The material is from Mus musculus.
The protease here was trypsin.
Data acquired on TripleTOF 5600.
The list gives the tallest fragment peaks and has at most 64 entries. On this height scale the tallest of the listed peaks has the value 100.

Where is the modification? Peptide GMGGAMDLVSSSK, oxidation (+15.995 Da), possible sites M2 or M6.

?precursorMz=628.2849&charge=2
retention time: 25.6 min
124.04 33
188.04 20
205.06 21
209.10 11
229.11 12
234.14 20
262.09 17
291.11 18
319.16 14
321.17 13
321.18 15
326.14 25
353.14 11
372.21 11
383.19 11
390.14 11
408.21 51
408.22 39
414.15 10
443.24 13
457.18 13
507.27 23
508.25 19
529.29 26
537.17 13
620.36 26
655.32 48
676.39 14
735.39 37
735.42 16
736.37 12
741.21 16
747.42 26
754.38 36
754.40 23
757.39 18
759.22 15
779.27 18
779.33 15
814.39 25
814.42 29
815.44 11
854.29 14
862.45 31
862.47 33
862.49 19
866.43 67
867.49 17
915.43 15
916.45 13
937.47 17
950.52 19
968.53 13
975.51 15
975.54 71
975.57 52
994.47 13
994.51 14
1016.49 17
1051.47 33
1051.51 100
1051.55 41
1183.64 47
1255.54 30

Modified at M2: GM[Oxidation]GGAMDLVSSSK. Ion evidence (b2 at 205.06, y8 at 866.43 and y11 at 1051.51) fits M2, not M6.

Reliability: near certain
Assigned peaks:
1051.51 y11
866.43 y8
408.21 y4
735.39 y7
620.36 y6
326.14 b5-CH4SO
507.27 y5
205.06 b2
937.47 y9
262.09 b3
321.18 y3
457.18 b6-CH4SO
994.47 y10
390.14 b5